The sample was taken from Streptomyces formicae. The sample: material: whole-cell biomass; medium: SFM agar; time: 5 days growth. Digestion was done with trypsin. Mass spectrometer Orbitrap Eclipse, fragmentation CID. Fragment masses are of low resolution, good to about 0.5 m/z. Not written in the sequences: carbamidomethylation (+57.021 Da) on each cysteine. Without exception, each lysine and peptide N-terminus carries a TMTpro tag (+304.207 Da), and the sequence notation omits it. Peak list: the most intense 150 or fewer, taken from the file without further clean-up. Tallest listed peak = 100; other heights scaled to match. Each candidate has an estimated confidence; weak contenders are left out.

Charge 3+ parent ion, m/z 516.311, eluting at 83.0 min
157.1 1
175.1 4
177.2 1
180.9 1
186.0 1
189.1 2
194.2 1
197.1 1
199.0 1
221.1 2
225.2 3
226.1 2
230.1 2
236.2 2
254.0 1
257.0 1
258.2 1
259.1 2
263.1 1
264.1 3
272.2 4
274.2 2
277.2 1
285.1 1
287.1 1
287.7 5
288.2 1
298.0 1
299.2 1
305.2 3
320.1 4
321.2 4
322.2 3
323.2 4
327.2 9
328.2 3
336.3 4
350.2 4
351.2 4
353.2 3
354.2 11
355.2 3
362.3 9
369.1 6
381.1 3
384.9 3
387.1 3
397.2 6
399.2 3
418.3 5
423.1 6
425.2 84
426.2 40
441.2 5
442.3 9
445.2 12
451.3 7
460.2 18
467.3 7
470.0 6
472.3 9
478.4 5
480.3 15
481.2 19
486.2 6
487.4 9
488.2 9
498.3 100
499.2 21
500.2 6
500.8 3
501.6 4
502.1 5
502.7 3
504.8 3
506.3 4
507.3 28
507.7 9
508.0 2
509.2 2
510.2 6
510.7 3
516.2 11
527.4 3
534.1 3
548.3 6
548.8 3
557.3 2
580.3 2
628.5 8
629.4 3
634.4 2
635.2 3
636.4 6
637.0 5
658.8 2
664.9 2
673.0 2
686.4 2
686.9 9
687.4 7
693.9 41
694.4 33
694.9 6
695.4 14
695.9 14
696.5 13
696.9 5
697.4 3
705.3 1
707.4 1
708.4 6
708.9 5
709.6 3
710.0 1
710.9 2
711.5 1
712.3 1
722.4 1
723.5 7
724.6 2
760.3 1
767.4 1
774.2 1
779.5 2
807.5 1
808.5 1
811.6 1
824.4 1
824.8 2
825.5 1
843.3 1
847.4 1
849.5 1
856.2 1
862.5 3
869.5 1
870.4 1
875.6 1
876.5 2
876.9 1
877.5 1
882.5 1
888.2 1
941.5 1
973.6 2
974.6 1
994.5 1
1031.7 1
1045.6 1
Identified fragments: y1 175.1, y3 423.1, y8^2 487.4, b1 418.3, b9^2 686.9
Candidates:
  LRPPGWIFTR - 0.98
PTMs: only the fixed ones; Matched intensity: 4%; Backbone bonds with an ion: 4 of 9; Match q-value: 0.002; Protein match: Cytochrome P450 family protein (KY5_2229c, A0A291Q6Y6); Neutral mass: 1545.911 Da; Order taken from the database: P3-I7, F8-T9